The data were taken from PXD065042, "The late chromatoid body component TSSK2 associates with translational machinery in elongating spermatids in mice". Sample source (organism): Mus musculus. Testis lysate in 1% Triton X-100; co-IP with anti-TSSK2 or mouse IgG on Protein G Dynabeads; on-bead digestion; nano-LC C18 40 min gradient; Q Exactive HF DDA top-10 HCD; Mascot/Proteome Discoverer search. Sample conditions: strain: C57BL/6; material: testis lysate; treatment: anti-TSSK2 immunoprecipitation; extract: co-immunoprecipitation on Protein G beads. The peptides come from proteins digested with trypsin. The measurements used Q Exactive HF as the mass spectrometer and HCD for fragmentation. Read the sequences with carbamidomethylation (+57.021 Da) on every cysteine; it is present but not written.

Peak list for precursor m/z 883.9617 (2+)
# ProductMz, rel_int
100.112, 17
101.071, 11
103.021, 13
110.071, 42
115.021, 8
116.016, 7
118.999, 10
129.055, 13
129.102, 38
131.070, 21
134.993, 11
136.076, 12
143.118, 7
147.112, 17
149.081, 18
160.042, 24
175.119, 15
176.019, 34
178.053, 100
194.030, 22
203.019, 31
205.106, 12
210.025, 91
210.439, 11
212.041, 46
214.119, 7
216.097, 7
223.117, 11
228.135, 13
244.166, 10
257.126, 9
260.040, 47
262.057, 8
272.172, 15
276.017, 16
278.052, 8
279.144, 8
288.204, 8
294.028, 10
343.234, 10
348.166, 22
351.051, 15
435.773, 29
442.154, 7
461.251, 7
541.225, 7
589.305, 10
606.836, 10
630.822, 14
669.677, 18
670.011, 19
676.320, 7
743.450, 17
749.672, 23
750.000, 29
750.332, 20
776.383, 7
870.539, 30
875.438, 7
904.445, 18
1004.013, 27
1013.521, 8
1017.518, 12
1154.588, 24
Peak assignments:
175.119 → y1 +R
288.204 → y2 +L
776.383 → y7
904.445 → y8 +Q
1017.518 → y9 +L
1154.588 → y10 +H
143.118 → a2
875.438 → parent-NH3++
101.071 → immonium Q
110.071 → immonium H
Leading candidate: GIQSQVHLQQSGSELR, likely